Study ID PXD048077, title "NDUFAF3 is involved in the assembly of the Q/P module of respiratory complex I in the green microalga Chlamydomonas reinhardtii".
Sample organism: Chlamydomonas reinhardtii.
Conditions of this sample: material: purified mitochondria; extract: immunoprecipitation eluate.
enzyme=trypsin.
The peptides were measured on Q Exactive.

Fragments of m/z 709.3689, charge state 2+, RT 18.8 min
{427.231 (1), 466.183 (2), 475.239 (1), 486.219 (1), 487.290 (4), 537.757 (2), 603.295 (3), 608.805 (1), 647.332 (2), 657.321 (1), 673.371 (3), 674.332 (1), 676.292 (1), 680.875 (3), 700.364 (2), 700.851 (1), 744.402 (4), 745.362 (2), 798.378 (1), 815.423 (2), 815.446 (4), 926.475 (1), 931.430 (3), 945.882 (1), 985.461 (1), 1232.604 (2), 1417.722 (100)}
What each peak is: 487.290 y5; 673.371 y7 +AD; 744.402 y8 +A; 815.446 y9 +A; 1232.604 y13; 475.239 b5; 603.295 b6 +Q; 674.332 b7 +A; 745.362 b8 +A; 931.430 b10 +AD; 926.475 y10-NH3; 798.378 b9-H2O; 700.364 parent-H2O²⁺; 700.851 parent-NH3²⁺; 1417.722 parent
Interpretation: KGAMSQAAADAALGR
Certainty: probable
Modified residues: none
Elemental formula: C57H100N20O20S
Intensity explained: 86%
Bond coverage: 6 of 14
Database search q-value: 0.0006
Precursor neutral mass: 1416.723 Da